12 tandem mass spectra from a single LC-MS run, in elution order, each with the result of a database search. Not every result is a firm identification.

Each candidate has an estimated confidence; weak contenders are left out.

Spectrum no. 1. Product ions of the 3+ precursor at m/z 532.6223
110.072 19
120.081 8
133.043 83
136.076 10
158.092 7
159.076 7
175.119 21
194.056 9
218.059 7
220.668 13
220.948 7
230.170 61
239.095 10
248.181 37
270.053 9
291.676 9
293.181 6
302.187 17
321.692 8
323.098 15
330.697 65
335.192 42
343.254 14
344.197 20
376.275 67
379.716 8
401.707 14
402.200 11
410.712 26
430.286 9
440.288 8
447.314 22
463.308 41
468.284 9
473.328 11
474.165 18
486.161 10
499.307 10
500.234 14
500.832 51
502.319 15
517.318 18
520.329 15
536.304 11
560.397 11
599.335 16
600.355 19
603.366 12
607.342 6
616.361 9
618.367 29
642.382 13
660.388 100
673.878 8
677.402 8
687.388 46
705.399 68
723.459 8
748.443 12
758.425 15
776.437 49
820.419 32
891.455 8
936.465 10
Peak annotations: no assignments
Plausible peptides: unknown

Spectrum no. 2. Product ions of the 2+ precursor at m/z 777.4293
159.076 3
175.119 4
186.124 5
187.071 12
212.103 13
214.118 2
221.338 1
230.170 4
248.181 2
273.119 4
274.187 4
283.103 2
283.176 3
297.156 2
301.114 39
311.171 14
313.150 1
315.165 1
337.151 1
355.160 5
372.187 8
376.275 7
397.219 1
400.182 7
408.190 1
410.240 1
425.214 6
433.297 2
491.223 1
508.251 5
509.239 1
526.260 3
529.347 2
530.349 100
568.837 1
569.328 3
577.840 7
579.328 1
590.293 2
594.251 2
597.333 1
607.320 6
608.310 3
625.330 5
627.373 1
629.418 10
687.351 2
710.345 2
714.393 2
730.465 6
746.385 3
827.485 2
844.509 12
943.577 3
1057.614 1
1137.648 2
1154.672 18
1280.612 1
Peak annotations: y3 (530.349), b3 (301.114), y9 (1154.672), internal NVP (311.171), internal PN (212.103), y6 (844.509), b2 (187.071), y4 (629.418), a4 (372.187), b4 (400.182), y9(2+) (577.840), y1 (376.275), internal NVPN (425.214), y5 (730.465), internal NV-28 (186.124), internal PNVNTV (625.330), tag ion (230.170), a3 (273.119), a2 (159.076), internal PNVNT (526.260), y9-17(2+) (569.328), y7 (943.577), y2 (433.297), y9-17 (1137.648), b3-18 (283.103), internal NV (214.118), internal VNT-18 (297.156), b7 (710.345), y6-17 (827.485), b6-17 (594.251), internal VNT (315.165), y8 (1057.614), y9-18(2+) (568.837), y10(2+) (627.373), internal VPNV (410.240)
Plausible peptides: {"DANVPNVNTVPGK[TMT6plex]": "99%"}
Modifications: a TMT 6/10/11-plex tag on K13 | Precursor mass error: +1.8 ppm | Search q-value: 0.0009

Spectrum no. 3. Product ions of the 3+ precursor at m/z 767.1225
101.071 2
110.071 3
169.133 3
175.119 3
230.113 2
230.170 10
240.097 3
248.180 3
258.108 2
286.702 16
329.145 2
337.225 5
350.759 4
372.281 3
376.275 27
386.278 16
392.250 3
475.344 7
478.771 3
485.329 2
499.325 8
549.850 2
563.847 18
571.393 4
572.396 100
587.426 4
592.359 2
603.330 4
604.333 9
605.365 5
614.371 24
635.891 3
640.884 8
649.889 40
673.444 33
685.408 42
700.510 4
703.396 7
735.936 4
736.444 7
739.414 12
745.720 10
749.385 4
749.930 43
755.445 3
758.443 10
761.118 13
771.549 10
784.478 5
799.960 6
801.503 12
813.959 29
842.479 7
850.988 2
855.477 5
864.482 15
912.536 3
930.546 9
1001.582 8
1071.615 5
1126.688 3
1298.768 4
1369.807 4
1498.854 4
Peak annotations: y3 (572.396), b10(2+) (749.930), b9(2+) (685.408), b8(2+) (649.889), y4 (673.444), b11(2+) (813.959), y1 (376.275), b7(2+) (614.371), b6(2+) (563.847), y3(2+) (286.702), b3(2+) (386.278), b12(2+) (864.482), parent-18(3+) (761.118), y5 (801.503), tag ion (230.170), b3 (771.549), y6 (930.546), b8-18(2+) (640.884), y7 (1001.582), b5(2+) (499.325), y2 (475.344), y5-17 (784.478), b12-18(2+) (855.477), y4(2+) (337.225), b7-18(2+) (605.365), b1 (587.426), b10 (1498.854), b2(2+) (350.759), b8 (1298.768), b2 (700.510), b9 (1369.807), y6-18 (912.536), b6 (1126.688), y5-18(2+) (392.250), internal EQ-18 (240.097), internal EQ (258.108), internal QT (230.113), imm. Q (101.071), internal AEQ (329.145)
Plausible peptides: {"[TMT6plex]-K[TMT6plex]LAPEETAAEQTPVK[TMT6plex]": "99%"}
Modifications: a TMT 6/10/11-plex tag on the N-terminus, a TMT 6/10/11-plex tag on K1 and a TMT 6/10/11-plex tag on K15 | Precursor mass error: +2.3 ppm | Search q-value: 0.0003

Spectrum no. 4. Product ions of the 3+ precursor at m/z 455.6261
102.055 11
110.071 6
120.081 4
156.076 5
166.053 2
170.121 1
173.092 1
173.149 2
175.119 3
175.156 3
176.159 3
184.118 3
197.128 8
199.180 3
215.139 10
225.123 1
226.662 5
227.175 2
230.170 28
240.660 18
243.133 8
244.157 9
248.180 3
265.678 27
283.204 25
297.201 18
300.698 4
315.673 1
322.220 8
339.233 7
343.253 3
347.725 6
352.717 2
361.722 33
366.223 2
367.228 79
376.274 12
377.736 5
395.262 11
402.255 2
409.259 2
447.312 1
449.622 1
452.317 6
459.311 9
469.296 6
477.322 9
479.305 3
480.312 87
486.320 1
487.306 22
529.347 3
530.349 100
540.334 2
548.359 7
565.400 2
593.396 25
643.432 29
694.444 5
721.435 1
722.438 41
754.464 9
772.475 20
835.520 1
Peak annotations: y3 (530.349), b2 (480.312), b1 (367.228), b4 (722.438), b4(2+) (361.722), y4 (643.432), tag ion (230.170), y3(2+) (265.678), b3 (593.396), y5 (772.475), b2(2+) (240.660), b3(2+) (297.201), y1 (376.274), imm. E (102.055), internal LE-28 (215.139), y2 (459.311), y5-18 (754.464), internal LE (243.133), y4(2+) (322.220), a1 (339.233), imm. H (110.071), a2 (452.317), y5-18(2+) (377.736), a4 (694.444), b1(2+) (184.118), internal LL-28 (199.180), a3 (565.400), b5-18(2+) (409.259), internal LL (227.175), b4-18(2+) (352.717), b5 (835.520), internal LE-18 (225.123), parent-18(3+) (449.622)
Plausible peptides: {"[TMT6plex]-HLLEIAT[Dehydrated]K[TMT6plex]": "75%", "none of these": "25%"}

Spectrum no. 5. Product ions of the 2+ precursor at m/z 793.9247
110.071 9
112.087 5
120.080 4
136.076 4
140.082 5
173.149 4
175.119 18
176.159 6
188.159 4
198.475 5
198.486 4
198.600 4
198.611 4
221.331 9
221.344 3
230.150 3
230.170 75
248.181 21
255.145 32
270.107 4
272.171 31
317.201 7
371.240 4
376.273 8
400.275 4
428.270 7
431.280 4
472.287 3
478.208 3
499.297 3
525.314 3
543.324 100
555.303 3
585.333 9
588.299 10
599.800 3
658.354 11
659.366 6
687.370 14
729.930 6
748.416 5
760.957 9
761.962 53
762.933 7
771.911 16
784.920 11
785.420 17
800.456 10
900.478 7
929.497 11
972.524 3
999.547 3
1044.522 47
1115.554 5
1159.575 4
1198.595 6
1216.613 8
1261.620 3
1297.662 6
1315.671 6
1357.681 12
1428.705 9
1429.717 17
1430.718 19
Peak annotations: y5 (543.324), tag ion (230.170), b7 (1044.522), y2-17 (255.145), y2 (272.171), y1 (175.119), parent-18(2+) 13C (785.420), b4 (687.370), parent-18(2+) (784.920), y6 (658.354), b6 (929.497), b5 (800.456), b3 (588.299), b9 (1216.613), b2 (428.270), y8 (900.478), b10-18 (1297.662), b10 (1315.671), b9-18 (1198.595), imm. R-17 (112.087), b8 (1115.554), a2 (400.275), y3 (371.240), y10 (1159.575), y4 (472.287), y9 (999.547), y5-18 (525.314)
Plausible peptides: {"[TMT6plex]-PTC[Carbamidomethyl]VLEDATVPR": "99%"}
Modifications: a TMT 6/10/11-plex tag on the N-terminus and carbamidomethylation on C3 | Precursor mass error: +0.7 ppm | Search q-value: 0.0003 | From protein: FAD-binding protein (DQK91_10490, A0A6P1ZFW2)

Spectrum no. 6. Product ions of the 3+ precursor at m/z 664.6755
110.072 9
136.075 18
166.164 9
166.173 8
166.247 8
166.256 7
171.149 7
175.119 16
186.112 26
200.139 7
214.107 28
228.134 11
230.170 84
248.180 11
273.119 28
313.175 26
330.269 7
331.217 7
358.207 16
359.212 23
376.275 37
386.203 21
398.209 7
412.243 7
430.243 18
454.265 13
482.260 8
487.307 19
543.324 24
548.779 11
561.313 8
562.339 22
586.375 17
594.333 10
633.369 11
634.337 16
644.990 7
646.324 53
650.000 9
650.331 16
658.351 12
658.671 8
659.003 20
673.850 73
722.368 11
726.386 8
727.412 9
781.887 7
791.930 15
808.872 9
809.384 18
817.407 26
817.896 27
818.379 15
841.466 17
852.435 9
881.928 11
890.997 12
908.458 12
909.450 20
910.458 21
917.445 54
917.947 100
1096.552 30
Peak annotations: no assignments
Plausible peptides: not identified

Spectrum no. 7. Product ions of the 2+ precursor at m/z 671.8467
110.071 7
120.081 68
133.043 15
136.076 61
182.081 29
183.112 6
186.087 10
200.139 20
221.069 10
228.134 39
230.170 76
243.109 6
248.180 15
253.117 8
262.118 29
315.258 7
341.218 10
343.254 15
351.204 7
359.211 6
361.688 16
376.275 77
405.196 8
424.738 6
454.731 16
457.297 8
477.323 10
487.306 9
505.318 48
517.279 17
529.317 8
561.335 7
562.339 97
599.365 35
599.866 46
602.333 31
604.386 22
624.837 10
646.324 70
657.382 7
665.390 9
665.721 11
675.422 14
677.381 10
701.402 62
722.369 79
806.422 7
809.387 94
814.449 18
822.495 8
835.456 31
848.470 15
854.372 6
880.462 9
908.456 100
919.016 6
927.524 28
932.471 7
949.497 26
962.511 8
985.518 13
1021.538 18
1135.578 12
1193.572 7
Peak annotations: tag ion (230.170), imm. F (120.081), b5 (701.402), imm. Y (136.076), b4 (602.333), y1 (182.081), b6 (848.470), b7 (962.511), y2 (253.117)
Plausible peptides: {"[TMT6plex]-TDGVVFNAGAY": "85%", "none of these": "15%"}
Modifications: a TMT 6/10/11-plex tag on the N-terminus | Precursor mass error: +1.5 ppm | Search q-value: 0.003 | From protein: 3-dehydroquinate dehydratase (aroQ, A0A6P1ZI46)

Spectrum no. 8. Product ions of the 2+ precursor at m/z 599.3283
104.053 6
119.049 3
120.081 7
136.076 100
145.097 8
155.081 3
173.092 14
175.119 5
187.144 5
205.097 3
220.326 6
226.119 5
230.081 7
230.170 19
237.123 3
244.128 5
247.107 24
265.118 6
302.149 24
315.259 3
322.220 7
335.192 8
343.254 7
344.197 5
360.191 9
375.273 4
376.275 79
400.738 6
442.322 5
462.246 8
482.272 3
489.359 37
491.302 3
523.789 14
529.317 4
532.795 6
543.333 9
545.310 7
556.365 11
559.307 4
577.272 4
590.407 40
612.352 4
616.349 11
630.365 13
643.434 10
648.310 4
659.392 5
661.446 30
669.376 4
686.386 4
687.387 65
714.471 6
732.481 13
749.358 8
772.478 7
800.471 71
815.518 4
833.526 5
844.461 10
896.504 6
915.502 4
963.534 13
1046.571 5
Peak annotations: y2 (302.149), tag ion (230.170), b3 (556.365), b1 (343.254), b6 (896.504), b2 (442.322), y1 (205.097), a1 (315.259)
Plausible peptides: {"[TMT6plex]-IVNPQDPW": "35%", "none of these": "65%"}

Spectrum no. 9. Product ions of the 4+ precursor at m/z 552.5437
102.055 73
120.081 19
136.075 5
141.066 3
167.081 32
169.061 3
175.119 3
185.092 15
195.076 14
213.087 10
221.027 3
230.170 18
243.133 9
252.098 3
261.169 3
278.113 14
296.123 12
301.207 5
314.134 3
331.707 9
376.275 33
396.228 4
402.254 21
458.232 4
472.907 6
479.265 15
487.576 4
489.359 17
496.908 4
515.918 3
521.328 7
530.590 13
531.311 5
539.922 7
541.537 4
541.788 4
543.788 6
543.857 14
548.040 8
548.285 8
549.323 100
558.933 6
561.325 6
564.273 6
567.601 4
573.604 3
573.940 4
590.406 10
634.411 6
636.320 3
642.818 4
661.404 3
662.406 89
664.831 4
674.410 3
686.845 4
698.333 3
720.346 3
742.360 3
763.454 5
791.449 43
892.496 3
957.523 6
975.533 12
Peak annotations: b3 (549.323), b4 (662.406), imm. E (102.055), b5 (791.449), y1 (376.275), b2 (402.254), imm. F (120.081), tag ion (230.170), y2 (489.359), b7-18 (975.533), y3 (590.406), internal LE (243.133), parent-17(4+) (548.285), parent-18(4+) (548.040), a3 (521.328), a4 (634.411), b1 (301.207), a5 (763.454), b3-18 (531.311), b6 (892.496)
Plausible peptides: {"[TMT6plex]-ATFLETTEVTQETLK[TMT6plex] and a calcium ion in place of two protons (+37.947 Da), position not fixed by the fragments": "90%"}
From protein: NADH-quinone oxidoreductase subunit C (DQK91_08935, A0A6P1ZKU9)

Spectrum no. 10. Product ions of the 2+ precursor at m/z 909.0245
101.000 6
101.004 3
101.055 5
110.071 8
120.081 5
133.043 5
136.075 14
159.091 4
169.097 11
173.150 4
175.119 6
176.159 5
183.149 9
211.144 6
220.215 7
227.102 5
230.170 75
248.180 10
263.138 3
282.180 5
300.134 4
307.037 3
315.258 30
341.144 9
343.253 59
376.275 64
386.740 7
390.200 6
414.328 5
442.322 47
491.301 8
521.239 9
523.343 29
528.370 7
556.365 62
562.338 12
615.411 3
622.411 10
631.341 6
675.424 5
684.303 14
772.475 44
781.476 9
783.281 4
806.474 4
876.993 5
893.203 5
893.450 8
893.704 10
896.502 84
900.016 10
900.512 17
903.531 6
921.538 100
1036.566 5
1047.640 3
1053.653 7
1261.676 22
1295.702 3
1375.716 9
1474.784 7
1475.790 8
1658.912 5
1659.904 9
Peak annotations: y5 (921.538), b6 (896.502), tag ion (230.170), y1 (376.275), b3 (556.365), b1 (343.253), b2 (442.322), a1 (315.258), y2 (523.343), y8 (1261.676), parent-17(2+) (900.512), y3 (622.411), parent-18(2+) (900.016), internal PQD (341.144), y9 (1375.716), b5 (781.476), y10 13C (1475.790), y10 (1474.784), a3 (528.370), y8(2+) (631.341), y6 (1036.566), imm. F (120.081), a2 (414.328), y4-18 (806.474), imm. W (159.091), internal PW[Oxidation] (300.134)
Plausible peptides: {"[TMT6plex]-IVNPQDPW[Oxidation]VFK[TMT6plex]": "70%", "none of these": "30%"}

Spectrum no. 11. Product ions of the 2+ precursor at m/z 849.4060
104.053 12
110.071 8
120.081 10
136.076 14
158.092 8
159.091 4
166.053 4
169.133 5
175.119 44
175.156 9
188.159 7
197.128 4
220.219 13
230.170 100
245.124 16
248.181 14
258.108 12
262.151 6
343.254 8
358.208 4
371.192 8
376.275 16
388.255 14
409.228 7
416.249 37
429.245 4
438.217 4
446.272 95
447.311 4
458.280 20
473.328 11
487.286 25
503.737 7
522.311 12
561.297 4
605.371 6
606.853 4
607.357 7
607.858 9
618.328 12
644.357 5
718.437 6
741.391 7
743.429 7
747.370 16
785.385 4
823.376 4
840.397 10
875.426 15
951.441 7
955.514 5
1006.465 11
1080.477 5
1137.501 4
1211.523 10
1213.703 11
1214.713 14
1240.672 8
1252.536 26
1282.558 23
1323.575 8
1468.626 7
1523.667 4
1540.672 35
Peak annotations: tag ion (230.170), y4 (446.272), y1 (175.119), b1 (416.249), b8 (1252.536), b2 (487.286), y11 (1282.558), y2-17 (245.124), b4 (747.370), b5 (875.426), a1 (388.255), internal EQ (258.108), imm. M (104.053), b3 (618.328), b6 (1006.465), y10 (1211.523), parent-18(2+) (840.397), b9 (1323.575), y1-17 (158.092), y8 (951.441), y2 (262.151), y9 (1080.477), y3-17 (358.208), y7 (823.376), y5 (561.297), imm. W (159.091), b7 (1137.501), y4-17 (429.245)
Plausible peptides: {"[TMT6plex]-WAMEQMMDALSR": "99%"}
Modifications: a TMT 6/10/11-plex tag on the N-terminus | Precursor mass error: +2.1 ppm | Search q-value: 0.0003

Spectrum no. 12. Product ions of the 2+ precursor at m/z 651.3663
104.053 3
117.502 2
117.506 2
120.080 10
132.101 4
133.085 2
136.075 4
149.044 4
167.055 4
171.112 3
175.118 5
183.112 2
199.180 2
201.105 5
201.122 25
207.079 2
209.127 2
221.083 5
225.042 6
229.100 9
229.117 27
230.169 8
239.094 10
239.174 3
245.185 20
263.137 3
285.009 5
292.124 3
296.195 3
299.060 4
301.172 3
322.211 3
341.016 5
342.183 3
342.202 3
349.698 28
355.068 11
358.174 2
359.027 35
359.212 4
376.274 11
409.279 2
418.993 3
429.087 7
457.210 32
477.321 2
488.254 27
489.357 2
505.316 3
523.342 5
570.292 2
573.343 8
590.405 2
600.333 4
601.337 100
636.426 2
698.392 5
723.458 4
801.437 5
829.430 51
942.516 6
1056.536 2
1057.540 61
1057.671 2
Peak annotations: b3 (601.337), b7 (1057.540), b5 (829.430), internal PMLD (457.210), b2 (488.254), internal LD (229.117), internal LD-28 (201.122), y2 (245.185), internal PM (229.100), a3 (573.343), tag ion (230.169), b6 (942.516), internal PM-28 (201.105), b4 (698.392), a5 (801.437), y1 (132.101), b1 (359.212), internal LPM (342.183), y3-18 (342.202), imm. M (104.053), internal PMLDL (570.292)
Plausible peptides: {"[TMT6plex]-EELPMLDLL": "99%"}
Modifications: a TMT 6/10/11-plex tag on the N-terminus | Precursor mass error: +2.2 ppm | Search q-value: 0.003

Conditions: The biological source of the sample is Oceanidesulfovibrio marinus. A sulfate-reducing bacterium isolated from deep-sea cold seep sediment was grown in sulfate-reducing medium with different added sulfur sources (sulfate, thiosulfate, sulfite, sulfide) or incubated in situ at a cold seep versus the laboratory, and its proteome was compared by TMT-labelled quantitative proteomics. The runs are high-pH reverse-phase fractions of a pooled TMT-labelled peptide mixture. Conditions of this sample: run type: fraction series; strain: CS1; material: cells. Digestion: trypsin. How were the spectra acquired? On Q Exactive Plus, using HCD.